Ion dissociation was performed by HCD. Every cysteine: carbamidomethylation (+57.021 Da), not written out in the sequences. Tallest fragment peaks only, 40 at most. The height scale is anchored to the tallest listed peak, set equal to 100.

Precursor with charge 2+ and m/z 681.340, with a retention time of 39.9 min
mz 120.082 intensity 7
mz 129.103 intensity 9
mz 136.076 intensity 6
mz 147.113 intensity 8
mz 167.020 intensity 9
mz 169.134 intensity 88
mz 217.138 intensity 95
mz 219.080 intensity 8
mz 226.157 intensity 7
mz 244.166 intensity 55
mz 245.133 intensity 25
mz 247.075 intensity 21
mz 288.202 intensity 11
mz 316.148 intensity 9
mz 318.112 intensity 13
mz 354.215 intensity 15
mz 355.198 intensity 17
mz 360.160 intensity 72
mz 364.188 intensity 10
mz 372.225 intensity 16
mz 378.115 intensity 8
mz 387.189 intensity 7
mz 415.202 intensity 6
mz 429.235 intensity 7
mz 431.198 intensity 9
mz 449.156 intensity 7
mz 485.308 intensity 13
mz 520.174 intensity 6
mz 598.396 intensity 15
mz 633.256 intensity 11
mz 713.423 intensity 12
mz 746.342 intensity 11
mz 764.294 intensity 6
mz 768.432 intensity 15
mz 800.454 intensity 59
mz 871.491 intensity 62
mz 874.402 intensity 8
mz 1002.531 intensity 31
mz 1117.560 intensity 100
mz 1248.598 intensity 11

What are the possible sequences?
1. LMDMASDILQPK (prob. 90%)

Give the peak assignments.
129.10 is y1-H2O | 147.11 is y1 | 217.14 is a2 | 219.08 is internal MD-CO | 226.16 is y2-H2O | 244.17 is y2 | 245.13 is b2 | 247.08 is internal MD | 318.11 is internal DMA | 354.22 is y3-H2O | 355.20 is y3-NH3 | 360.16 is b3 | 372.23 is y3 | 378.12 is internal MDM | 387.19 is internal ASDI | 429.24 is internal SDIL | 449.16 is internal MDMA | 485.31 is y4 | 598.40 is y5 | 713.42 is y6 | 764.29 is b7 | 800.45 is y7 | 871.49 is y8 | 1002.53 is y9 | 1117.56 is y10 | 1248.60 is y11

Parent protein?
Delta(3,5)-Delta(2,4)-dienoyl-CoA isomerase, mitochondrial (ECH1, Q13011), residues 120 to 131.

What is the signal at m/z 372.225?
m/z 372.225 is assigned as y3, that is, the last 3 residues (QPK), charge 1+.

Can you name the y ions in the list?
y1, y2, y3, y4, y5, y6, y7, y8, y9, y10 and y11.